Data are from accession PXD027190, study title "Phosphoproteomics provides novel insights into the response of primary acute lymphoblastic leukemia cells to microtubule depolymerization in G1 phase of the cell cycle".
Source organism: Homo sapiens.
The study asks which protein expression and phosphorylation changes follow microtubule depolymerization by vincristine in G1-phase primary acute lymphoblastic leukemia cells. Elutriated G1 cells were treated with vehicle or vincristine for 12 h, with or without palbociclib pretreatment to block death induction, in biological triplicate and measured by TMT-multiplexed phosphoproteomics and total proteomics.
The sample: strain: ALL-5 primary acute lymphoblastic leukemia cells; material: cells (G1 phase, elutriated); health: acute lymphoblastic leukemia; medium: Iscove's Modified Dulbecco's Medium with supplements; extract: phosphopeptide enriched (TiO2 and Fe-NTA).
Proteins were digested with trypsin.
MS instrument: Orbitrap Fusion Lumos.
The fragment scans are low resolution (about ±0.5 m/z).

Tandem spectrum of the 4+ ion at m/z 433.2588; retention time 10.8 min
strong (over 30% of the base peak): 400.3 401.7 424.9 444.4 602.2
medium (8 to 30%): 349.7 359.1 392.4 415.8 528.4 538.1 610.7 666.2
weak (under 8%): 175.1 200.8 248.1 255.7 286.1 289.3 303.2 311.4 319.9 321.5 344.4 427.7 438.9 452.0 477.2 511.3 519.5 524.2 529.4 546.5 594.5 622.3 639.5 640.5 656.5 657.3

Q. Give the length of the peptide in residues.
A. Its length is 12 residues.

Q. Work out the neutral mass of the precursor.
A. The m/z less the proton mass (1.00728), all multiplied by 4, is 1729.006 Da.

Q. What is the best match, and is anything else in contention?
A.
1. (tmt)-RRPPQPIQQPQR (confidence 99%)

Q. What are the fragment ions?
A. 401.7 b8³⁺ | 400.3 y3 | 602.2 b8²⁺ | 444.4 b9³⁺ | 359.1 b7³⁺ | 538.1 b7²⁺ | 666.2 b9²⁺ | 528.4 y4 | 200.8 y3²⁺ | 511.3 y4-NH3 | 303.2 y2 | 639.5 b3 | 656.5 y5 | 175.1 y1 | 529.4 y4 13C | 657.3 y5 13C | 640.5 b3 13C

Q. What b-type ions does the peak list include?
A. b3, b7, b8 and b9.